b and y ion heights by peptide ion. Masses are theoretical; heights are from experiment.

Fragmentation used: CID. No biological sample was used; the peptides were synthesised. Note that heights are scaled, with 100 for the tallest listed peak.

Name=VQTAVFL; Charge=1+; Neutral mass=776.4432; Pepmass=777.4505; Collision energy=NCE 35
[228.134,3.0] [b2],
[279.170,4.0] [y2],
[329.182,6.0] [b3],
[378.239,3.0] [y3],
[400.219,18.0] [b4],
[449.276,3.0] [y4],
[499.287,99.0] [b5],
[550.324,20.0] [y5],
[646.356,100.0] [b6],
[678.382,4.0] [y6]

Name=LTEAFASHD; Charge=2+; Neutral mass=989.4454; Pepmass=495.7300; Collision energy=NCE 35
[215.139,28.0] [b2],
[271.104,6.0] [y2],
[288.624,2.0] [y5 2+],
[324.143,5.0] [y6 2+],
[344.182,7.0] [b3],
[358.136,18.0] [y3],
[388.664,6.0] [y7 2+],
[415.219,25.0] [b4],
[429.173,54.0] [y4],
[439.188,7.0] [y8 2+],
[562.287,12.0] [b5],
[576.241,51.0] [y5],
[633.324,9.0] [b6],
[647.278,37.0] [y6],
[720.356,2.0] [b7],
[776.321,100.0] [y7],
[857.415,2.0] [b8],
[877.369,11.0] [y8]

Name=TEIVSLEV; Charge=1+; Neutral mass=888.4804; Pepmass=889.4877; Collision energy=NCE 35
[344.182,8.0] [b3],
[443.250,13.0] [b4],
[447.245,7.0] [y4],
[530.282,12.0] [b5],
[546.313,10.0] [y5],
[643.366,49.0] [b6],
[659.397,19.0] [y6],
[772.409,100.0] [b7]

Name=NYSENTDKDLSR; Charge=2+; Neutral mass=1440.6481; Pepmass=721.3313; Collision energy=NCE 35
[262.151,6.0] [y2],
[278.114,16.0] [b2],
[365.146,5.0] [b3],
[375.235,49.0] [y3],
[417.719,1.0] [y7 2+],
[474.741,11.0] [y8 2+],
[490.262,24.0] [y4],
[494.188,3.0] [b4],
[539.262,8.0] [y9 2+],
[582.778,100.0] [y10 2+],
[608.231,4.0] [b5],
[618.357,53.0] [y5],
[634.276,1.0] [b11 2+],
[664.310,44.0] [y11 2+],
[709.279,5.0] [b6],
[733.384,18.0] [y6],
[824.306,13.0] [b7],
[834.432,25.0] [y7],
[948.474,54.0] [y8],
[952.401,2.0] [b8],
[1067.428,38.0] [b9],
[1077.517,29.0] [y9],
[1164.549,64.0] [y10],
[1180.512,5.0] [b10],
[1267.544,5.0] [b11]

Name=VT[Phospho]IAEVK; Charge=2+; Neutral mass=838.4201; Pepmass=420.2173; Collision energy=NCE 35
[147.113,7.0] [y1],
[246.181,100.0] [y2],
[281.090,21.0] [b2],
[370.683,15.0] [y6 2+],
[375.224,7.0] [y3],
[394.174,5.0] [b3],
[446.261,34.0] [y4],
[465.211,7.0] [b4],
[559.345,55.0] [y5],
[594.253,21.0] [b5],
[693.322,2.0] [b6],
[740.359,20.0] [y6]

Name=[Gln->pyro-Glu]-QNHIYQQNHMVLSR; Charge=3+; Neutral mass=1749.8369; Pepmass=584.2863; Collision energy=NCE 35
[175.119,2.0] [y1],
[226.082,2.0] [b2],
[262.151,4.0] [y2],
[320.148,2.0] [b5 2+],
[363.141,40.0] [b3],
[371.705,9.0] [y6 2+],
[375.235,9.0] [y3],
[384.177,3.0] [b6 2+],
[428.727,5.0] [y7 2+],
[448.206,22.0] [b7 2+],
[474.303,30.0] [y4],
[476.225,24.0] [b4],
[492.756,4.0] [y8 2+],
[505.228,2.0] [b8 2+],
[556.785,14.0] [y9 2+],
[573.757,23.0] [b9 2+],
[605.344,29.0] [y5],
[638.317,100.0] [y10 2+],
[639.289,29.0] [b5],
[688.812,16.0] [b11 2+],
[694.859,51.0] [y11 2+],
[742.403,11.0] [y6],
[745.354,4.0] [b12 2+],
[763.388,3.0] [y12 2+],
[767.347,8.0] [b6],
[788.870,3.0] [b13 2+],
[820.410,2.0] [y13 2+],
[856.446,6.0] [y7],
[895.406,4.0] [b7],
[984.504,4.0] [y8],
[1009.449,6.0] [b8]